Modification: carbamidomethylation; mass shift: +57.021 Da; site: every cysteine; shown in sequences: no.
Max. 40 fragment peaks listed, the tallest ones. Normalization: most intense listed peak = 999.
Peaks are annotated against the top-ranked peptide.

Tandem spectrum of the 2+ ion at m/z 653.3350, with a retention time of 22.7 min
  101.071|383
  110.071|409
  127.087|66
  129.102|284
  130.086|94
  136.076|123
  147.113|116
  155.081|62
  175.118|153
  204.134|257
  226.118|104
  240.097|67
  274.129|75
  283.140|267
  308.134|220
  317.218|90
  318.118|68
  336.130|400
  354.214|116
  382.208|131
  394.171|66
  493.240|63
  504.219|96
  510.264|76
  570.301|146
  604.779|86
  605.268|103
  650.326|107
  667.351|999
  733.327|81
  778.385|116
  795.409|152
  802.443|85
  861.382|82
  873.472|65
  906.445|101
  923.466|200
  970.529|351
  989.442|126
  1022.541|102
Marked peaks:
147.113 → y1 +K
204.134 → y2 +G
317.218 → y3 +L
802.443 → y7
873.472 → y8 +A
970.529 → y9 +P
336.130 → b3 +(-17.03)-QSH
504.219 → b5 +PA
605.268 → b6 +T
733.327 → b7 +Q
861.382 → b8 +Q
989.442 → b9 +Q
129.102 → y1-H2O
130.086 → y1-NH3
318.118 → b3-H2O
308.134 → a3
101.071 → Imm-Q
110.071 → Imm-H
Suggested sequence: (-17.03)-QSHPATQQQLGK
Assignment confidence: 90%
Alternatives: nothing close
Chemical formula: C55H88N18O19; Calculated monoisotopic mass: 1304.6473 Da; Cleavages seen: 9 of 11; Protein match: Putative Polycomb group protein ASXL2 (ASXL2, Q76L83); Position in protein: 1011-1022; Organism: Homo sapiens; Observed mass: 1304.655 Da; Stretches of unproven order: Q1-H3
Probably mixed in: GPQVQQPPPSNR, 2+, precursor 652.84. Ions: b2 155.081, y1 175.118, b3 283.140, b4 382.208, b5 510.264, y5 570.301, y6 667.351, y7 795.409, y8 923.466, y9 1022.541

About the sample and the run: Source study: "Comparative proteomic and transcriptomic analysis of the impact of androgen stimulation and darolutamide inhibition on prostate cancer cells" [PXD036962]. The biological source of the sample is Homo sapiens. Recorded for this sample: strain: VCaP; material: prostate cancer cell line. The peptides come from proteins digested with trypsin. Setup: Q Exactive Plus, HCD.